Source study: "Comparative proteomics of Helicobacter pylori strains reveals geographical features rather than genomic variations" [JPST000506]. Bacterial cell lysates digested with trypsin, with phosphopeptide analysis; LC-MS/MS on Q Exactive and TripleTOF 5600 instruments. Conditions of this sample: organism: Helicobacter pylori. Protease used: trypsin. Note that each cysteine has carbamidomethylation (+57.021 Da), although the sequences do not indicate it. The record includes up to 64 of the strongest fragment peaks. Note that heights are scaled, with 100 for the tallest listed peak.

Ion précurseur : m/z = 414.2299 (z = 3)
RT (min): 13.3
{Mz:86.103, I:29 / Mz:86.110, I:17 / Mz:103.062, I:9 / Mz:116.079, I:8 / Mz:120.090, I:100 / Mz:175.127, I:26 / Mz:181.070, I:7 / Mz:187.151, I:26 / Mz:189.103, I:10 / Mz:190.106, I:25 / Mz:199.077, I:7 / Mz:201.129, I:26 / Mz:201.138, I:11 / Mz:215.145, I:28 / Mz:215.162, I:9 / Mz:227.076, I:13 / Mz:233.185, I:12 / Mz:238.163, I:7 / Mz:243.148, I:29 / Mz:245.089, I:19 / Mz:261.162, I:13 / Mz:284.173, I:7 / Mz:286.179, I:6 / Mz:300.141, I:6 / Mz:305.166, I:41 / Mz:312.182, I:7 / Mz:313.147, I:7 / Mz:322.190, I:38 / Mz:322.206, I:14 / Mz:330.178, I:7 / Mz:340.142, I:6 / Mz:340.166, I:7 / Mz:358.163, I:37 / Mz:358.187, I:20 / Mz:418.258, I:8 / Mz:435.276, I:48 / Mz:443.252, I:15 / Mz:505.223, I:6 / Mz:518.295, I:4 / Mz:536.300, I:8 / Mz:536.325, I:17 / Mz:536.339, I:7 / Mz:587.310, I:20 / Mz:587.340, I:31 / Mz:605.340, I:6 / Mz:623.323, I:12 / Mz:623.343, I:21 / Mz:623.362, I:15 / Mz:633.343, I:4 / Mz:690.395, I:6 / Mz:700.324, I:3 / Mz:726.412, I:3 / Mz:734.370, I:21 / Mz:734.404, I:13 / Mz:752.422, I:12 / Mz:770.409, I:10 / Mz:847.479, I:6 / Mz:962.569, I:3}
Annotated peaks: 322.190 (y2 +FR), 435.276 (y3 +L), 536.325 (y4 +T), 623.362 (y5 +S), 312.182 (y5^2), 358.163 (b3 +LED), 305.166 (y2-17), 605.340 (y5-18), 752.422 (y6-18), 215.145 (a2)
Candidate peptides:
* LEDIFSTLFR: 0.90
Formula: C58H89N13O17 | Calculated mass: 1239.6499 Da | Error: +14.4 ppm | Intensity explained: 27% | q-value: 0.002 | Precursor neutral mass: 1239.668 Da | Stretches of unproven order: L1-D3, I4-F5, F9-R10